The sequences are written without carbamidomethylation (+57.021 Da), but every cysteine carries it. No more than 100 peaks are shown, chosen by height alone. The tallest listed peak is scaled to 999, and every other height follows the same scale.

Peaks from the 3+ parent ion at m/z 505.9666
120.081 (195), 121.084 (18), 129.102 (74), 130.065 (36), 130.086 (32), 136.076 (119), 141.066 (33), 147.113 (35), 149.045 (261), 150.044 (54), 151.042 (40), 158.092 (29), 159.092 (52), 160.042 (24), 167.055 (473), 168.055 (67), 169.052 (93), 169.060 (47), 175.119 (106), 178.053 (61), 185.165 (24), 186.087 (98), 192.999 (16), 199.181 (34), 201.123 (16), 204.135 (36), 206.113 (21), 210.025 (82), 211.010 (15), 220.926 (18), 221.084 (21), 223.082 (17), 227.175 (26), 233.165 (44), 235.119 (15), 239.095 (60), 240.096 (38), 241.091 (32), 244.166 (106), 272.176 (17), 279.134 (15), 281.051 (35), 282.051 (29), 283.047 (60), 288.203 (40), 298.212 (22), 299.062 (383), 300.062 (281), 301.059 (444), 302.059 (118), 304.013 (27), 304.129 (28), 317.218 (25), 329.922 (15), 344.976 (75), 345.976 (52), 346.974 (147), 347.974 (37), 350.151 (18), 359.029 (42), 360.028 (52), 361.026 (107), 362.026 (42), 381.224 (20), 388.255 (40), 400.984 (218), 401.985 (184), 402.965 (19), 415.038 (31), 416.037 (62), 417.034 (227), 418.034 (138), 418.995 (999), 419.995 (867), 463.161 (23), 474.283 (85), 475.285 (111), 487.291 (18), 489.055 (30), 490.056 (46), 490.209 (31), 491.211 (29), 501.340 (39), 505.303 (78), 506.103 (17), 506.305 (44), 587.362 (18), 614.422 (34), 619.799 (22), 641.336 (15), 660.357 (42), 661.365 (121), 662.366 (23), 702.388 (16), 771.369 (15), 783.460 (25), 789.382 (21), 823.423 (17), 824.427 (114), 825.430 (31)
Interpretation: KM[+15.9949]LPESSLLIALGK, fairly high
Modified residues: oxidation on M2; Calculated monoisotopic mass: 1514.8742 Da; Share of listed intensity explained: 4%; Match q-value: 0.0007; Protein match: NACHT, LRR and PYD domains-containing protein 9 (NLRP9, Q7RTR0); Organism: Homo sapiens; Measured neutral mass: 1514.878 Da
Assignments: 129.102 (y1-H2O), 130.086 (y1-NH3), 147.113 (y1), 204.135 (y2), 317.218 (y3), 388.255 (y4), 501.340 (y5), 614.422 (y6), 771.369 (b7-H2O), 789.382 (b7)

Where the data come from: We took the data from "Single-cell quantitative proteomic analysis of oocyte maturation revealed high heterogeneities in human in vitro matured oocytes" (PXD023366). organism=Homo sapiens. Recorded for this sample: material: oocyte (single cell); time: metaphase II; treatment: in vivo maturation. Proteins were digested with trypsin. Fragmentation by HCD; spectra measured on Q Exactive HF.